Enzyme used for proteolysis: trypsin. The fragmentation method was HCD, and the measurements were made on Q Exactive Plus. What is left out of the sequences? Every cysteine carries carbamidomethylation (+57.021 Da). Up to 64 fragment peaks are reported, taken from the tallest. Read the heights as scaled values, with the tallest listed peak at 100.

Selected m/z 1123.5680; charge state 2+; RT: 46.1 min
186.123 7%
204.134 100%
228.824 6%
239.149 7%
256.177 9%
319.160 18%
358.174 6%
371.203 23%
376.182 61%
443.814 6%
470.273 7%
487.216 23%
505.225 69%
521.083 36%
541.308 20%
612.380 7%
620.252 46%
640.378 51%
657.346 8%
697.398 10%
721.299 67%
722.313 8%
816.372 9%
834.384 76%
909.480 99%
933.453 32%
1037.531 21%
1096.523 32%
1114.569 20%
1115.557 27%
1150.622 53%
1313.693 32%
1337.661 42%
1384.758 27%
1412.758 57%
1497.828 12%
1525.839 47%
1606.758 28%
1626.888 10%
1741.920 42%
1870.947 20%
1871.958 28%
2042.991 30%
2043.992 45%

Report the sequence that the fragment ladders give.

The precursor ion (m/z 1123.5680, charge 2+) has a neutral mass of 2245.121 Da.

y series, C-terminal residue first, counted from water plus a proton (19.018):
y2 204.134: +185.116 = a mass that would fit G + K
y3 319.160: +115.026 = D
y4 376.182: +57.022 = G
y5 505.225: +129.043 = E
y6 620.252: +115.027 = D
y7 721.299: +101.047 = T
y8 834.384: +113.085 = L/I
y9 933.453: +99.069 = V
y10 1096.523: +163.070 = Y
y 1337.661: +241.138 = a mass that would fit L/I + Q
y 1606.758: +269.097 = a gap (residues unknown)
Final y -> MH+: 639.37 = a gap (residues unknown)

b series, N-terminal end first, starting from the mass of a proton (1.007):
b2 256.177: +255.170 = a mass that would fit R + V
b3 371.203: +115.026 = D
b4 470.273: +99.070 = V
b5 541.308: +71.035 = A
b6 640.378: +99.070 = V
b7 697.398: +57.020 = G
b9 909.480: +212.082 = a mass that would fit D + P
b 1037.531: +128.051 = a mass that would fit Q, or A + G
b 1150.622: +113.091 = L/I
b 1313.693: +163.071 = Y
b 1412.758: +99.065 = V
b 1525.839: +113.081 = L/I
b 1626.888: +101.049 = T
b 1741.920: +115.032 = D
b 1870.947: +129.027 = E
b 2042.991: +172.044 = a mass that would fit D + G
Delta mass, final b ion to full peptide (MH+ minus water): 185.13 = a mass that would fit G + K

Together the steps give [255.170 Da]DVAVG[212.082 Da][128.051 Da]LYVLTDEGD[185.116 Da], with each open stretch written as its mass. L stands for leucine or isoleucine, which have the same mass.

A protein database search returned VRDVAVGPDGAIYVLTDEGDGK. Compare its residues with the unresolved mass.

VR accounts for the 255.170 gap (calc. 255.170).
PD accounts for the 212.082 gap (calc. 212.080).
GA accounts for the 128.051 gap (calc. 128.059).
GK accounts for the 185.116 gap (calc. 185.116).
Total: 2245.123 Da calculated, 2245.121 Da from the precursor.

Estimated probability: 0.99
Assigned peaks: 186.123 y2-H2O; 204.134 y2; 239.149 b2-NH3; 256.177 b2; 319.160 y3; 358.174 y4-H2O; 371.203 b3; 376.182 y4; 470.273 b4; 487.216 y5-H2O; 505.225 y5; 541.308 b5; 612.380 a6; 620.252 y6; 640.378 b6; 657.346 b13++; 697.398 b7; 721.299 y7; 816.372 y8-H2O; 834.384 y8; 909.480 b9; 933.453 y9; 1037.531 b11; 1096.523 y10; 1114.569 precursor-H2O++; 1150.622 b12; 1313.693 b13; 1337.661 y13; 1384.758 a14; 1412.758 b14; 1525.839 b15; 1606.758 y16; 1626.888 b16; 1741.920 b17; 1870.947 b18; 1871.958 b18 M+1; 2042.991 b20; 2043.992 b20 M+1